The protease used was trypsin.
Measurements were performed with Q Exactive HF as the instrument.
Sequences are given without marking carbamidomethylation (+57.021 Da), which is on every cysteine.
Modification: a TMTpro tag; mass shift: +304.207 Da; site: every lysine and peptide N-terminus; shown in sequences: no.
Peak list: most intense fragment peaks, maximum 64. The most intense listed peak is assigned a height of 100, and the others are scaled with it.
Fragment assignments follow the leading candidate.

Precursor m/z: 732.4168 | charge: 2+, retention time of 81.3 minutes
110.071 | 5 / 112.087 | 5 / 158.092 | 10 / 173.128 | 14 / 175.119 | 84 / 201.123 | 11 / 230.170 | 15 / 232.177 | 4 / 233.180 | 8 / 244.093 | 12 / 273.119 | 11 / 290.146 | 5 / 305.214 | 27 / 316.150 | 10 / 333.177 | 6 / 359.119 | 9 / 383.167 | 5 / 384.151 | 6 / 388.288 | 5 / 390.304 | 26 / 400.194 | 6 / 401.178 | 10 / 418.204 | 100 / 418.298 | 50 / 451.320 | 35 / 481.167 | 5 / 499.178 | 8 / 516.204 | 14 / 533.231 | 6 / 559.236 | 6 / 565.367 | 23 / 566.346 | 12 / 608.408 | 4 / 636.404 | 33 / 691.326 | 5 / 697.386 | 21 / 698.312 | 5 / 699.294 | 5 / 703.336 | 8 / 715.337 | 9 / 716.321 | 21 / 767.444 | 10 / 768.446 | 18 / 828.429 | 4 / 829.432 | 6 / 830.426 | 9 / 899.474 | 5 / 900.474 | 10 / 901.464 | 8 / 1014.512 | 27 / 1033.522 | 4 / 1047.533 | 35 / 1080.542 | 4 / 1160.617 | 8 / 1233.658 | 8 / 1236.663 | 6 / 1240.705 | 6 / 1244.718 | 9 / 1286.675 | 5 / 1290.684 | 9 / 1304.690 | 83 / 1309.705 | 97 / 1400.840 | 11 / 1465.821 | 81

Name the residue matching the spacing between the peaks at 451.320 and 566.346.
Spacing 115.026 -> aspartate (D), residue mass 115.027.

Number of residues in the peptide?
The peptide has 7 residues.

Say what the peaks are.
y1 +K (451.32); y2 +D (566.35); y3 +M (697.39); y4 +M (828.43); b1 +I (418.30); b2 +F (565.37); b3 +A (636.40); b4 +M (767.44); a1 (390.30); a3 (608.41); tag ion (305.21)

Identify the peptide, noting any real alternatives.
IFAMMDK [0.99]

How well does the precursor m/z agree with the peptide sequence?
From the calculated m/z, 732.4159, an error of +1.2 ppm follows.

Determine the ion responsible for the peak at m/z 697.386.
Assignment for m/z 697.386: y3, i.e. the last 3 residues (MDK), charge 1+.

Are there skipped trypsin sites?
It has none.